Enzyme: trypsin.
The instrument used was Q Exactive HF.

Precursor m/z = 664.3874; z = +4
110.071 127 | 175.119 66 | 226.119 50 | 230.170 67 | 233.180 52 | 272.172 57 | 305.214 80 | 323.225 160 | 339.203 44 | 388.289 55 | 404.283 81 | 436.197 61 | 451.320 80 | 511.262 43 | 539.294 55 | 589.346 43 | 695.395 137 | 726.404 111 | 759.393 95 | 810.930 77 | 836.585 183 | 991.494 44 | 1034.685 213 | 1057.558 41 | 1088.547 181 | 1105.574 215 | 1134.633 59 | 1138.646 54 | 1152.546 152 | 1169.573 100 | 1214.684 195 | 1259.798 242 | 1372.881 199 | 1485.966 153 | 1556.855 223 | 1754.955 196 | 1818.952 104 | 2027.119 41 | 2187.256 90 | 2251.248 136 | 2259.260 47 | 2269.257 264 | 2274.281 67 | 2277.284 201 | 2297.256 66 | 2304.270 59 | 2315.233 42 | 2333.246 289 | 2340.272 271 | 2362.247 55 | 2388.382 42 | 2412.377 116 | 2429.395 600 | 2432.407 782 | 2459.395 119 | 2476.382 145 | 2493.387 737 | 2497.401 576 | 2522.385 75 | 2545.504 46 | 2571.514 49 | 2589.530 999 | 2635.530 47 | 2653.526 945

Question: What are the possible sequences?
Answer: [+304.2071]-VK[+304.2071]PTPQLLPPTDRPM[+15.9949]SPR (prob. 0.99)

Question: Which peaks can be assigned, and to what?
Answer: 175.119 y1 | 272.172 y2 | 305.214 cleaved tag | 404.283 b1 | 539.294 y5-CH4SO | 695.395 y6-CH4SO | 759.393 y6 | 810.930 y14++ | 836.585 b2 | 1034.685 b4 | 1105.574 y10-CH4SO | 1152.546 y10-NH3 | 1169.573 y10 | 1259.798 b6 | 1372.881 b7 | 1485.966 b8 | 1556.855 y14-CH4SO | 1754.955 y16-CH4SO | 1818.952 y16 | 2187.256 y17-CH4SO | 2251.248 y17

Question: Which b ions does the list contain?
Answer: b1, b2, b4, b6, b7 and b8.

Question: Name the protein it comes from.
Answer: Caskin-1 (Caskin1, Q8VHK2), residues 805 to 822.